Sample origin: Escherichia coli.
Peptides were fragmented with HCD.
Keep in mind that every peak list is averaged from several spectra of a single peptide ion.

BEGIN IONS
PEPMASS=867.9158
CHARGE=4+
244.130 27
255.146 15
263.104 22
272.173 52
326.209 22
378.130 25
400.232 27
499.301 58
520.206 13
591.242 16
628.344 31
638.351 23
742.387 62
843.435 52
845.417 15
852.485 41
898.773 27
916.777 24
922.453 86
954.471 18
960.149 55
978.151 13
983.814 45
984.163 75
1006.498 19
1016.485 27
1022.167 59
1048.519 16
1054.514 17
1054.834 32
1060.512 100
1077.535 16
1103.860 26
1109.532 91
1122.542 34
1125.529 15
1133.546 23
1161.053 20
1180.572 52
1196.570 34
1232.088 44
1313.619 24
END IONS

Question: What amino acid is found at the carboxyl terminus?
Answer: Arginine, written R.

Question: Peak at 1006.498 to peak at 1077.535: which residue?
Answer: Measured gap 71.037 versus residue mass 71.037: a match to alanine (A).

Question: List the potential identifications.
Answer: AAFDDAIAARENEQQYIREAEAYTNEVQPR
Conf.: very high, 99%

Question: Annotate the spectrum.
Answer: y(2) 272.173, y(3) 400.232, y(4) 499.301, y(5) 628.344, y(6) 742.387, y(7) 843.435, y(8) 1006.498, y(9) 1077.535, y(22)³⁺ 898.773, y(23)³⁺ 922.453, y(24)³⁺ 960.149, y(26)³⁺ 1022.167, y(27)³⁺ 1060.512, y(28)³⁺ 1109.532, b(5) 520.206, b(6) 591.242, b(21)²⁺ 1196.570, b(22)²⁺ 1232.088, b(23)²⁺ 1313.619, y(2)-NH3 255.146, y(19)-NH3²⁺ 1161.053, internal FD 263.104, internal FDD 378.130

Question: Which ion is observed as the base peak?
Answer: You are looking at y(27)³⁺ at m/z 1060.512, which corresponds to the last 27 residues (DDAIAARENEQQYIREAEAYTNEVQPR), charge 3+.